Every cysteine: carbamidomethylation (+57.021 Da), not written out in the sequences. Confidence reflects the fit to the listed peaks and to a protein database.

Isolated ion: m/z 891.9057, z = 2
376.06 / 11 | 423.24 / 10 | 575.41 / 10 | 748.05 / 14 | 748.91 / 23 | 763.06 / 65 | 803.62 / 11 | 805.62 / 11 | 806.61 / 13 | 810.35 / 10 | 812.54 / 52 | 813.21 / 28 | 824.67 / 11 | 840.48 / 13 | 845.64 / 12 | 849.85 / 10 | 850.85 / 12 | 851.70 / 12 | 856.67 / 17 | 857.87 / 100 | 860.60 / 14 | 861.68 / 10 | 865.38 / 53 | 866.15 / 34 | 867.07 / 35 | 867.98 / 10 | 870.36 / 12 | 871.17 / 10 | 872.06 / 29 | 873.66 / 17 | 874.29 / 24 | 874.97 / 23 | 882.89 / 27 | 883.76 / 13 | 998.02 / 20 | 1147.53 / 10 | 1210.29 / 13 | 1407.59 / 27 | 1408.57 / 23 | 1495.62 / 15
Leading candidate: CQSPYSFDEFVLYK
Match confidence: 0.90
Could also be: -
Monoisotopic mass: 1781.7971 Da
Mass error: -0.1 ppm
Share of listed intensity explained: 16%
Cleavages seen: 5 of 13
Residues the ladder does not order: C1-Q2, P4-Y5, S6-F7, D8-V11, L12-K14
Labelled peaks:
* 1407.59 = y11
* 882.89 = prec-H2O++
* 1408.57 = y11 isotope
* 748.05 = y12++
* 870.36 = b7
* 376.06 = b3
* 1147.53 = y9
* 423.24 = y3

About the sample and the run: The proteins had been digested by trypsin. Ions fragmented via CID. Fragment masses are of low resolution, good to about 0.5 m/z.